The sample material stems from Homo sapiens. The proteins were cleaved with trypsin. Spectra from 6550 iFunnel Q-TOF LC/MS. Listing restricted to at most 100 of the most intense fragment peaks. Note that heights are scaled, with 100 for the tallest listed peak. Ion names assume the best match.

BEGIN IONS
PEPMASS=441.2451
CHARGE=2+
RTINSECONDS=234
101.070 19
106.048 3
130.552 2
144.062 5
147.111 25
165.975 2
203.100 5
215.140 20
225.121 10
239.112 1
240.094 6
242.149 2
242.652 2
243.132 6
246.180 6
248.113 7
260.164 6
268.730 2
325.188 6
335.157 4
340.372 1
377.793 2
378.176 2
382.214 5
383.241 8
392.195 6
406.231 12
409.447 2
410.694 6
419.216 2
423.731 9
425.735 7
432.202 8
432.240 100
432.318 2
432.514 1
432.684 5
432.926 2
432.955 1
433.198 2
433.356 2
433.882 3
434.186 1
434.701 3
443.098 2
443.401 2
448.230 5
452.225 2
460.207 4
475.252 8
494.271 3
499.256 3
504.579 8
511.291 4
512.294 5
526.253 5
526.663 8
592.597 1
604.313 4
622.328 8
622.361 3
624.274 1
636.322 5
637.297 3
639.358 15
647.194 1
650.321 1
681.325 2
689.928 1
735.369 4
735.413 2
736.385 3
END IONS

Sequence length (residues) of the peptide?
Length: 7 residues.

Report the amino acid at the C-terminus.
K, that is, lysine.

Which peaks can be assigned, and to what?
101.070: imm Q, 147.111: y1, 215.140: a2, 225.121: b2-H2O, 242.149: internal LQ, 243.132: b2, 246.180: y2, 383.241: y3, 432.240: parent-H2O++, 494.271: y4-NH3, 499.256: b4, 511.291: y4, 622.328: y5-NH3, 636.322: b5, 639.358: y5, 735.369: b6, 735.413: y6-NH3

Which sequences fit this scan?
ELQQHVK 99%

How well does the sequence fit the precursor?
The calculated m/z comes out at 441.2456, for an error of -1.2 ppm.

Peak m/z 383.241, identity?
The peak at m/z 383.241 belongs to y3, i.e. the last 3 residues (HVK), charge 1+.

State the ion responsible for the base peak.
It is parent-H2O++ at m/z 432.240: the whole peptide after loss of water.

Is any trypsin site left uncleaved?
Count: 0.